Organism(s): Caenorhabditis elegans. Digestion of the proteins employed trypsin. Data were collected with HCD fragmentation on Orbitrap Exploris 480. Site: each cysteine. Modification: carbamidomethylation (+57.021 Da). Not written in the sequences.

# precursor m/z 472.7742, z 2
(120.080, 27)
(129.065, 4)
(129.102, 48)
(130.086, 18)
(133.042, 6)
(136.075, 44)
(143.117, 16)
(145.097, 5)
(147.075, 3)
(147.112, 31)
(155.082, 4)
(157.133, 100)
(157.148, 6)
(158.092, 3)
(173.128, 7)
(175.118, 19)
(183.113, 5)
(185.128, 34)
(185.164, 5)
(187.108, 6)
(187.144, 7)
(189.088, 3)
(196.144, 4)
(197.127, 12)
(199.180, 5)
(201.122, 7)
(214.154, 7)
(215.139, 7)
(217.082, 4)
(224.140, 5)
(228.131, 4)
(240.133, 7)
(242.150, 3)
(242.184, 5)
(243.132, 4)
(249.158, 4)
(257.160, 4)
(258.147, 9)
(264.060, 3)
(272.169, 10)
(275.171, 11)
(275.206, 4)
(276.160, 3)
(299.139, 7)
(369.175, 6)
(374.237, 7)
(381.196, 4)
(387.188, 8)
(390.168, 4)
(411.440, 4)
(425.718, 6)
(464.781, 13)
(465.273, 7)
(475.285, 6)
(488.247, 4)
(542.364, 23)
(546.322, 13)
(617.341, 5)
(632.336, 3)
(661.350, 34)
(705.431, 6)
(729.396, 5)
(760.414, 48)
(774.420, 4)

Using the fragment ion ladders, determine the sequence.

The precursor ion at m/z 472.7742 carries charge 2+, so its neutral mass is 943.534 Da.

y ladder, starting at 19.018 for water plus a proton, read from the C-terminus:
y1 147.112: +128.094 = K
y2 275.171: +128.059 = Q
y3 374.237: +99.066 = V
y4 475.285: +101.048 = T
y5 546.322: +71.037 = A
y6 661.350: +115.028 = D
y7 760.414: +99.064 = V
From the last y ion to the whole peptide (MH+): 184.13 = a gap, perhaps A + L/I

These singly charged ions give only part of the sequence: [gap 184.13]VDATVQK.

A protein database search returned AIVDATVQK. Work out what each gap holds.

184.13: AI, 184.121 by calculation
Peptide mass: 943.534 Da (calculated).

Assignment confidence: near certain
Matched peaks: y_1-18 at 129.10; y_1-17 at 130.09; y_1 at 147.11; a_2 at 157.13; TV-28 internal at 173.13; TV-18 internal at 183.11; b_2 at 185.13; TV internal at 201.12; y_2-18 at 257.16; y_2-17 at 258.15; y_2 at 275.17; y_3 at 374.24; VDAT internal at 387.19; y_4 at 475.29; y_5 at 546.32; y_6 at 661.35; y_7 at 760.41